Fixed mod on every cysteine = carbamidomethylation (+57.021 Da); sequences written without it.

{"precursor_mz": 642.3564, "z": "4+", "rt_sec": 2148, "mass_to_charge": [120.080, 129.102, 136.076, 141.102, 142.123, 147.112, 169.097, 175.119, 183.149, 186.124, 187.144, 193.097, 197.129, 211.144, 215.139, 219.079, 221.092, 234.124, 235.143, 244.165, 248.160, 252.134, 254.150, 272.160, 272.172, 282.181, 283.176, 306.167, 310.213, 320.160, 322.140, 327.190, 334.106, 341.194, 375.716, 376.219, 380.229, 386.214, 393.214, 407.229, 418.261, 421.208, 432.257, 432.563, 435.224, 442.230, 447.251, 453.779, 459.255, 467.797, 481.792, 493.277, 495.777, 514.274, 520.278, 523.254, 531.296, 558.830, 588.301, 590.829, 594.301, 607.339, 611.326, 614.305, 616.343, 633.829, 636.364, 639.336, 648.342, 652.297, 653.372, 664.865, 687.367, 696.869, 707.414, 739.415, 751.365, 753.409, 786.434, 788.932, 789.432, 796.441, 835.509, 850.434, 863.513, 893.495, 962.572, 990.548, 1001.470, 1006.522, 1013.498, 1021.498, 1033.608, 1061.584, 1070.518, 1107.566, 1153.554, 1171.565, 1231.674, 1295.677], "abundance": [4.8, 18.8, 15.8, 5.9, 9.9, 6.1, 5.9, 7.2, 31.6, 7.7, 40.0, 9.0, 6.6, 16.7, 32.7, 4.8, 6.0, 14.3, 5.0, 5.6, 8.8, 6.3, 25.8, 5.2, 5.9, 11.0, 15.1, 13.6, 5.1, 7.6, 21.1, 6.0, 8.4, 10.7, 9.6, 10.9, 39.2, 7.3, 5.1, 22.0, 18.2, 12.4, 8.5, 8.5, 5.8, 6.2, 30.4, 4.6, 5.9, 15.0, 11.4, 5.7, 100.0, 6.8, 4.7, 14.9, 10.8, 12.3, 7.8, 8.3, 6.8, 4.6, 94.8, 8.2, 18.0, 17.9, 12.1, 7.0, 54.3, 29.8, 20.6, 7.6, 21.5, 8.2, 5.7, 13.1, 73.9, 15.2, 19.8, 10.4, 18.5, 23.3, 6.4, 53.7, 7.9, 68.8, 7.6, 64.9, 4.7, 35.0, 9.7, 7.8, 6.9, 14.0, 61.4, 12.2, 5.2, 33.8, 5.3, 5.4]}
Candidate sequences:
* PSRPSKPIVAM(+15.99)DPIAPPGKPQNPR	almost certain, 99%
Modifications: oxidation on M11 | Chemical formula: C113H188N34O32S | Explained intensity: 51% | Bond coverage: 19 of 23 | Source protein: Titin (TTN, Q8WZ42) | Protein positions: 30944-30967 | Species: Homo sapiens | Neutral mass: 2565.396 Da | Residues the ladder does not order: P1-R3, P4-K6
Peak annotations: 495.777 -> y9^2; 611.326 -> y5; 893.495 -> y8; 990.548 -> y9; 648.342 -> b12^2; 380.229 -> int. PPGK; 183.149 -> int. PI-CO; 447.251 -> y8^2; 796.441 -> y7; 653.372 -> b6; 789.432 -> b15^2 13C; 211.144 -> int. PI; 753.409 -> b14^2; 283.176 -> int. PGK; 1061.584 -> y10; 306.167 -> y5^2; 739.415 -> y6; 636.364 -> y12^2; 481.792 -> b9^2; 282.181 -> int. PIA; 531.296 -> y10^2; 341.194 -> b3; 788.932 -> b15^2; 375.716 -> b7^2; 432.563 -> b12^3; 432.257 -> b8^2; 334.106 -> int. AM(+15.99)D; 590.829 -> b11^2; 696.869 -> b13^2; 863.513 -> b8; 186.124 -> int. GK; 962.572 -> b9; 386.214 -> y3; 175.119 -> y1; 639.336 -> b12-H2O^2; 1033.608 -> b10; 594.301 -> y5-NH3; 514.274 -> y4; 835.509 -> a8; 252.134 -> int. PPG; 327.190 -> b6^2; 272.172 -> y2; 141.102 -> int. AP-CO; 169.097 -> int. AP; 1295.677 -> b12; 1231.674 -> b12-CH4SO; 310.213 -> int. PIV; 219.079 -> int. AM(+15.99)
Apparently also in the isolation window: ITGYVVEM(+15.99)QTK, 2+, precursor 642.83. Ions: 147.112 -> y1; 215.139 -> b2; 248.160 -> y2; 272.160 -> b3; 376.219 -> y3; 435.224 -> b4; 523.254 -> y4; 652.297 -> y5; 751.365 -> y6; 850.434 -> y7; 1013.498 -> y8; 1070.518 -> y9; 1171.565 -> y10

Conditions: The origin of the sample is Homo sapiens. Sample conditions: clinical group: histologically normal; time: adult; material: heart; extract: SDS-PAGE gel protein fractionation; method: gel fractionation, LTQ Orbitrap Elite; fraction: 02. For digestion, trypsin was used. Fragmentation was done with HCD.